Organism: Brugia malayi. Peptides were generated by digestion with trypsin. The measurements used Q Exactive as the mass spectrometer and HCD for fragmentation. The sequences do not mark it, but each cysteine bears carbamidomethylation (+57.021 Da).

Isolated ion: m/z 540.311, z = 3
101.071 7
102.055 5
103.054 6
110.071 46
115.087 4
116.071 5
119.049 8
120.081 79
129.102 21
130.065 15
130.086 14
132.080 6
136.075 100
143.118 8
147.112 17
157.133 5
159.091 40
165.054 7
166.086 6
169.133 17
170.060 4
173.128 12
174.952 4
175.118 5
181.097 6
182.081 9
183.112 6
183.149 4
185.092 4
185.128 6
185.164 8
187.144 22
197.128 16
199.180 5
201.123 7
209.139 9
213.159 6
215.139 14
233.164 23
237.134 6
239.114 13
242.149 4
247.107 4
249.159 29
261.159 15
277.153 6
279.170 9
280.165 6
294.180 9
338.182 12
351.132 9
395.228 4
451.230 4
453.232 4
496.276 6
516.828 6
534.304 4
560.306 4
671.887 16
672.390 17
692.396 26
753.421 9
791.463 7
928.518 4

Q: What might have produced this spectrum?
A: LYTLVTHVPVTTFK
Match probability: 99%
Also possible: -

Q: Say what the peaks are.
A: immonium Y at 136.075, immonium F at 120.081, immonium H at 110.071, a2 at 249.159, y6 at 692.396, internal TL-CO at 187.144, y1-H2O at 129.102, y12++ iso1 at 672.390, internal VP-CO at 169.133, y1 at 147.112, internal VP at 197.128, y12++ at 671.887, internal TL at 215.139, y1-NH3 at 130.086, internal TH at 239.114, internal VTH at 338.182, internal VT-CO at 173.128, y13++ at 753.421, y2 at 294.180, internal HV-CO at 209.139, internal LV-CO at 185.164, y7 at 791.463, internal VT at 201.123, y4 at 496.276, b2 at 277.153, internal HV at 237.134, internal VT-H2O at 183.112, internal LV at 213.159, y3 at 395.228, y8 at 928.518, parent-H2O+++ at 534.304

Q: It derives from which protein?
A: Large ribosomal subunit protein eL31 (bma-rpl-31, A0A1P6C8A8), residues 126 to 139.